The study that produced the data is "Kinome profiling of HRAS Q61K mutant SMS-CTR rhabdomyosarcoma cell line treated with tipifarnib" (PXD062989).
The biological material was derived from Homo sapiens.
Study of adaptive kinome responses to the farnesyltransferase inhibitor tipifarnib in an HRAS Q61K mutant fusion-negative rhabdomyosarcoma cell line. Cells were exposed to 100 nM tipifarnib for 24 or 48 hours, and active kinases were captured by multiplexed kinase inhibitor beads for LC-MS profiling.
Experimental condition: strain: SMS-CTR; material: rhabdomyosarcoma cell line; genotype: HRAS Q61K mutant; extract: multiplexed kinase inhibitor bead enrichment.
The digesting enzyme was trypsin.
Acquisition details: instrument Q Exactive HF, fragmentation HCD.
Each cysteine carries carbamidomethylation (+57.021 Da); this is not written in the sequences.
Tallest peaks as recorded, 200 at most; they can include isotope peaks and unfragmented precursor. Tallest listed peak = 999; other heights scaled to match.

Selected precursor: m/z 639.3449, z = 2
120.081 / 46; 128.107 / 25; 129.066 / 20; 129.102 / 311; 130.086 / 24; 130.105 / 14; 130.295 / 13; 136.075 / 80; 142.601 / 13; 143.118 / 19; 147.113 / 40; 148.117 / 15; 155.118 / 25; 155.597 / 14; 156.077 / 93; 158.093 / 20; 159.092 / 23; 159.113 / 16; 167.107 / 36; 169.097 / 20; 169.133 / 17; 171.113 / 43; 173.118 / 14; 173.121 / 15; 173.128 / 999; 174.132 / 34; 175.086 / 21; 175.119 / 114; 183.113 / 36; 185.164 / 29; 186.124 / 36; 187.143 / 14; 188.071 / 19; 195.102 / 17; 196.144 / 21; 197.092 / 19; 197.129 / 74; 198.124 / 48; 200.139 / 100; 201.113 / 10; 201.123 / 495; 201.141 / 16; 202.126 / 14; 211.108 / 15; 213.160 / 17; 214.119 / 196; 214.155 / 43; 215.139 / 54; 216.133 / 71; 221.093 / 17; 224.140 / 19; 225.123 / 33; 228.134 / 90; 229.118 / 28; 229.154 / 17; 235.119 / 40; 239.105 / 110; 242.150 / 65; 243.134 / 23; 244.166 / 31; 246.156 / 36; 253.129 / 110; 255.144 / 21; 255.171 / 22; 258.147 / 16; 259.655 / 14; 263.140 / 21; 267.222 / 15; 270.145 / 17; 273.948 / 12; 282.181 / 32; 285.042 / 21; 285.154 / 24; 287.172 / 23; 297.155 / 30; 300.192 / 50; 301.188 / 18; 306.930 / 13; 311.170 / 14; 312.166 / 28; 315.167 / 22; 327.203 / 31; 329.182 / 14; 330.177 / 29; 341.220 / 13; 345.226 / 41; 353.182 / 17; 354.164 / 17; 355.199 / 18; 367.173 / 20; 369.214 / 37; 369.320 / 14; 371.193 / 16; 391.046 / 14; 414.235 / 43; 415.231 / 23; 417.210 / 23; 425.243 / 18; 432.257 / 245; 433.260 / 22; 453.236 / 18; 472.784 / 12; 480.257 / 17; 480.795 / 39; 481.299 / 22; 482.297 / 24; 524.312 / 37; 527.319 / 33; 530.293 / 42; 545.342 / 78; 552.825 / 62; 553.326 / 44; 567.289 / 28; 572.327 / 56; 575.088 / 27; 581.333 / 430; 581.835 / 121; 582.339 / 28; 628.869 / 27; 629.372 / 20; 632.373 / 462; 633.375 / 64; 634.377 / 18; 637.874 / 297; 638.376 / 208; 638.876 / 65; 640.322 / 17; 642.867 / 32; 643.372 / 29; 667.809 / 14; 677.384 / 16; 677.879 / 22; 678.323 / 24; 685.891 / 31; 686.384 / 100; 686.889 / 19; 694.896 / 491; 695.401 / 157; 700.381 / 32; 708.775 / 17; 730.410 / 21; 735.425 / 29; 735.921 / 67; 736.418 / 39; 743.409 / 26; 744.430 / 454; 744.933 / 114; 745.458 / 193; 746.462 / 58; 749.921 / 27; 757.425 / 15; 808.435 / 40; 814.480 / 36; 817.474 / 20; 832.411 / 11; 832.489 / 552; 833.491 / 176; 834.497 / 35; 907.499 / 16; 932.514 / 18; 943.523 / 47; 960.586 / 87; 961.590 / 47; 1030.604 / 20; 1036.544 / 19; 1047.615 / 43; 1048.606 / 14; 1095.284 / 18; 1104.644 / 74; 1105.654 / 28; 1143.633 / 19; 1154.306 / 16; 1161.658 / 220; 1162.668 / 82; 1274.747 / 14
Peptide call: QLEVLQSINPH
Reliability: less likely, 30%
Precursor neutral mass: 1276.675 Da
Ion assignments:
156.077,y(1)
253.129,y(2)
367.173,y(3)
480.257,y(4)
567.289,y(5)
808.435,y(7)
907.499,y(8)
1036.544,y(9)
242.150,b(2)
371.193,b(3)
235.119,y(2)-H2O
678.323,y(6)-NH3
224.140,b(2)-H2O
225.123,b(2)-NH3
353.182,b(3)-H2O
354.164,b(3)-NH3
453.236,b(4)-NH3
214.155,a(2)